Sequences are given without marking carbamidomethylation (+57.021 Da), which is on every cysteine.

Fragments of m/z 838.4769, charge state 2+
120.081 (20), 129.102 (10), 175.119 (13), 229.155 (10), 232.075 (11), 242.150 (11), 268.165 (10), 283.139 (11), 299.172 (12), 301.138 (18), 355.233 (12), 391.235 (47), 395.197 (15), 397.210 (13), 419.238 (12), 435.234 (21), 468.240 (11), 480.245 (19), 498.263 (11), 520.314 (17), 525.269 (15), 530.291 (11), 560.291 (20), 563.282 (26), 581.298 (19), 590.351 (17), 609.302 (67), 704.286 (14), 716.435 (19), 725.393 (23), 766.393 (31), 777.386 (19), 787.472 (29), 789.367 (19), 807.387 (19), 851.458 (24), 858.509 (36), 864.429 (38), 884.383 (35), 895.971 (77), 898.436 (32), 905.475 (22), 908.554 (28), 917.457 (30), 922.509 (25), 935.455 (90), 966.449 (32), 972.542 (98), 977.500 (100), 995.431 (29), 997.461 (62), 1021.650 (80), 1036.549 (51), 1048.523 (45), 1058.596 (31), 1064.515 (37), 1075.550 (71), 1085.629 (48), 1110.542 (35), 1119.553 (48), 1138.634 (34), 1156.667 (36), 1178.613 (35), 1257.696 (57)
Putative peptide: LLQTALNAALM[+15.9949]LM[+15.9949]LK
Match confidence: 90%
Other candidates: none in contention
Modifications: oxidation on M11 and oxidation on M13; Elemental formula: C74H134N18O21S2; Error: -1.2 ppm; Cleavages seen: 5 of 14; Source protein: Uncharacterized protein (PPAR00522_LOCUS5650, A0A7S0YCV8); Location: 302-316; Measured neutral mass: 1674.939 Da
Fragment assignments: y(1)-H2O (129.102); b(3) (355.233); y(4) (520.314); y(6)-CH4SO (716.435); y(13)^2 (725.393); y(7)-CH4SO (787.472); y(8)-CH4SO (858.509); y(8)-NH3 (905.475); y(8) (922.509); y(9) (1036.549); y(10)-CH4SO (1085.629); b(11)-H2O (1138.634); y(11)-CH4SO (1156.667)

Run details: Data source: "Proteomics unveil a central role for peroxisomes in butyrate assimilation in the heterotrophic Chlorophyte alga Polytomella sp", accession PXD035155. Derived from Polytomella sp. SAG 198.80. The sample: strain: SAG 198.80; material: cells; medium: HBP medium with butyrate (1 gC/L); time: exponential growth phase. The proteins underwent trypsin digestion. Instrument: Q Exactive HF.